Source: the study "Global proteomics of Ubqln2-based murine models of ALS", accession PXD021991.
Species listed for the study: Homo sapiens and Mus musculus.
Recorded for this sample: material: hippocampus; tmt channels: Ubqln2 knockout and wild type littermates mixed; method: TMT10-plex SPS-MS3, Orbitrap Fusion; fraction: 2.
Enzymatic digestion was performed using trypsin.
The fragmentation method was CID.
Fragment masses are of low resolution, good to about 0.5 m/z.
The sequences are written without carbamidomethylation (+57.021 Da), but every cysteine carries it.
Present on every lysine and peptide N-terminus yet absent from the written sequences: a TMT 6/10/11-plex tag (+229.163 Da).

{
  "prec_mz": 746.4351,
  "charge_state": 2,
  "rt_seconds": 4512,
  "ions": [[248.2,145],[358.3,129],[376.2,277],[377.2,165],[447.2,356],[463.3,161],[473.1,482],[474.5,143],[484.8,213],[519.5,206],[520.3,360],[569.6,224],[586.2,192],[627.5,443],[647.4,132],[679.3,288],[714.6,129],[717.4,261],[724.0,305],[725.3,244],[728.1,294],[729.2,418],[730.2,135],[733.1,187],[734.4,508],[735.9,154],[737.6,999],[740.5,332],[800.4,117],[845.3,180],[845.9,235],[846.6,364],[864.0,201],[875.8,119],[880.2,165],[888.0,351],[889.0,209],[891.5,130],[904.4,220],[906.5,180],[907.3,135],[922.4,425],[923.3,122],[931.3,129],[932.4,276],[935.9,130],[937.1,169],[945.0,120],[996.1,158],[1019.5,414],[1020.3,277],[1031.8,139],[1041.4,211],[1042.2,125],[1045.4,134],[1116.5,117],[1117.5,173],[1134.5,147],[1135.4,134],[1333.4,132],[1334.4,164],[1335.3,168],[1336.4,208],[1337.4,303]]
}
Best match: QDLMQSLAK
P(correct): 99%
Not ruled out: none found
Formula: C59[13C]8H116N14[15N]2O19S
Precursor error: +1.6 ppm
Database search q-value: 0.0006
Measured neutral mass: 1490.856 Da
Stretches of unproven order: none
Assignments: [(376.2, "y1"), (447.2, "y2"), (473.1, "b2"), (586.2, "b3"), (647.4, "y4"), (717.4, "b4"), (737.6, "parent-H2O²⁺"), (845.3, "b5"), (906.5, "y6"), (932.4, "b6"), (1019.5, "y7"), (1020.3, "y7+i"), (1045.4, "b7"), (1116.5, "b8"), (1117.5, "y8-NH3"), (1134.5, "y8"), (1135.4, "y8+i")]